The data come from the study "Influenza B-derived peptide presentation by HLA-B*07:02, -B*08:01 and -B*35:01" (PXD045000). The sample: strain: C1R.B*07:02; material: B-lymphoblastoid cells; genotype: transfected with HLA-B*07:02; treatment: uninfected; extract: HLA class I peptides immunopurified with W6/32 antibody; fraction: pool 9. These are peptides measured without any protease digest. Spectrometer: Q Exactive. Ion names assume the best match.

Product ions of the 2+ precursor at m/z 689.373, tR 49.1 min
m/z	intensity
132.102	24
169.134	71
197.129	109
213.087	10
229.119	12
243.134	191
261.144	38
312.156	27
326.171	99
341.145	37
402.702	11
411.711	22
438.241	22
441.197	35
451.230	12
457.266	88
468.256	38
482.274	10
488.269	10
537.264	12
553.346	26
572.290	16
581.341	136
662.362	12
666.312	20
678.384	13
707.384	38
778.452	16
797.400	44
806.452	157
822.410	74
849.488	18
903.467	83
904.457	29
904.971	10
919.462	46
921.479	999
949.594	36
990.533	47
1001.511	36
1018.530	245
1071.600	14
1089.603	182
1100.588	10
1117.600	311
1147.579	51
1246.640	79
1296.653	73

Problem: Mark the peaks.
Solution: [(132.102, "y1 +L"), (261.144, "y2 +E"), (457.266, "y4 +PV"), (572.290, "y5 +D"), (797.400, "y7 +PQ"), (197.129, "b2 +VP"), (468.256, "b4 +RD"), (581.341, "b5 +L"), (806.452, "b7 +PQ"), (921.479, "b8 +D"), (1018.530, "b9 +P"), (1117.600, "b10 +V"), (1246.640, "b11 +E"), (243.134, "y2-H2O"), (451.230, "b4-NH3"), (903.467, "b8-H2O"), (904.457, "b8-NH3"), (1001.511, "b9-NH3"), (169.134, "a2"), (553.346, "a5"), (778.452, "a7"), (990.533, "a9"), (1089.603, "a10"), (213.087, "internal DP"), (229.119, "internal DL"), (312.156, "internal DPV"), (326.171, "internal DLP"), (341.145, "internal PQD"), (441.197, "internal DPVE"), (482.274, "internal PRDL"), (537.264, "internal PQDPV"), (666.312, "internal PQDPVE"), (707.384, "internal PRDLPQ")]

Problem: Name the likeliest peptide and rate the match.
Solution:
#1 VPRDLPQDPVEL (prob. 99%)

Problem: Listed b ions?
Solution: b2, b4, b5, b7, b8, b9, b10 and b11.